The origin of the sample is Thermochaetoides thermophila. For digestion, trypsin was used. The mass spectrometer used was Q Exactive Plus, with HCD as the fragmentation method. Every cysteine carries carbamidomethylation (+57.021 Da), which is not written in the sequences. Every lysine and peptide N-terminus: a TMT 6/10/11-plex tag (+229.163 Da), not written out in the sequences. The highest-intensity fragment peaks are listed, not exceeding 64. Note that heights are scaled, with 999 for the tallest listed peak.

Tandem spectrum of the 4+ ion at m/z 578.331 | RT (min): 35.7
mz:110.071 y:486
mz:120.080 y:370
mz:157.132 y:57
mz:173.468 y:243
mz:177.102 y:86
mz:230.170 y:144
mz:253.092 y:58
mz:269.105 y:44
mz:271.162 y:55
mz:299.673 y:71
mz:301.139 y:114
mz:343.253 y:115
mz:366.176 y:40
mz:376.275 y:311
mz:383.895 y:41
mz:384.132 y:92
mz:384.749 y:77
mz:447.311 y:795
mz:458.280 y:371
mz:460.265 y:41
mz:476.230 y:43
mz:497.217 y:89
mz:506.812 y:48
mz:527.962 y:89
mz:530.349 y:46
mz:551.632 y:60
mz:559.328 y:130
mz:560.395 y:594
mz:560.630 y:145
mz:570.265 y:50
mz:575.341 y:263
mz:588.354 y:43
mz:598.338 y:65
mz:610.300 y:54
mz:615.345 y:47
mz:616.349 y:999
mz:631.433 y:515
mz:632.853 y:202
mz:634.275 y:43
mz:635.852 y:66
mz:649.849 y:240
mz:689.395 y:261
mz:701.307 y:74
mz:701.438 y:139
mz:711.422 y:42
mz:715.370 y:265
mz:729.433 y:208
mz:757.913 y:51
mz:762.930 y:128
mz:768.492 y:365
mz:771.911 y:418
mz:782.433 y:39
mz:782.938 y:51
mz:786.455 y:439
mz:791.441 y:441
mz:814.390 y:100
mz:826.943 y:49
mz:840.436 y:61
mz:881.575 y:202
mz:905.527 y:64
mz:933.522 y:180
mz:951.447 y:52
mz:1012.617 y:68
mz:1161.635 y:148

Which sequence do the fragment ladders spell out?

The neutral mass calculated from the precursor m/z 578.331 and charge 4+ is 2309.295 Da.

Series: y; read from: C-terminus; start: water plus a proton (19.018):
y1 376.275: +357.257 = K(+229.16)
y2 447.311: +71.036 = A
y3 560.395: +113.084 = L/I
y4 631.433: +71.038 = A
y5 768.492: +137.059 = H
y6 881.575: +113.083 = L/I
y7 1012.617: +131.042 = M
Delta mass, final y ion to intact peptide (MH+): 1297.69 = a gap, left open

Here is the b series, read from the N-terminus and starting from a proton (1.007):
b1 343.253: +342.246 = L/I with the terminal +229.16
b2 458.280: +115.027 = maybe D
b3 559.328: +101.048 = T
b4 616.349: +57.021 = G
b5 729.433: +113.084 = L/I
b6 786.455: +57.022 = G
b7 933.522: +147.067 = F
b9 1161.635: +228.113 = a gap that could be D + L/I, or E + V, or M + P

Between the cleavages of b 1161.635 and y 1012.617, by the precursor mass: 137.06 = H

These steps get as far as L[115.027]TGLGF[228.113]HMLHALAK, leaving the gaps open. L is written for L/I.

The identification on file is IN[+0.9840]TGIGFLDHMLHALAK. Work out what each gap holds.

- N[+0.9840]: calculated 115.027, observed 115.027
- LD: calculated 228.111, observed 228.113
Its calculated mass is 2309.297 Da, and the precursor gives 2309.295.

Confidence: 0.99
Peak labels:
* 110.071 = H immonium
* 120.080 = F immonium
* 230.170 = intact tag
* 253.092 = int(DH)
* 269.105 = int(HM)
* 343.253 = b1
* 366.176 = int(LDH)
* 376.275 = y1
* 383.895 = y8^3+
* 384.132 = int(DHM)
* 384.749 = y5^2+
* 447.311 = y2
* 458.280 = b2
* 497.217 = int(LDHM)
* 506.812 = y7^2+
* 527.962 = y12^3+
* 559.328 = b3
* 560.395 = y3
* 560.630 = b13^3+
* 575.341 = y8^2+
* 588.354 = a4
* 598.338 = b4-18
* 616.349 = b4
* 631.433 = y4
* 632.853 = y9^2+
* 649.849 = b10^2+
* 689.395 = y10^2+
* 701.438 = a5
* 711.422 = b5-18
* 715.370 = b11^2+
* 729.433 = b5
* 762.930 = y11^2+
* 768.492 = y5
* 771.911 = b12^2+
* 782.433 = y12-18^2+
* 782.938 = y12-18^2+ M+1
* 786.455 = b6
* 791.441 = y12^2+
* 840.436 = b13^2+
* 881.575 = y6
* 905.527 = a7
* 933.522 = b7
* 1012.617 = y7
* 1161.635 = b9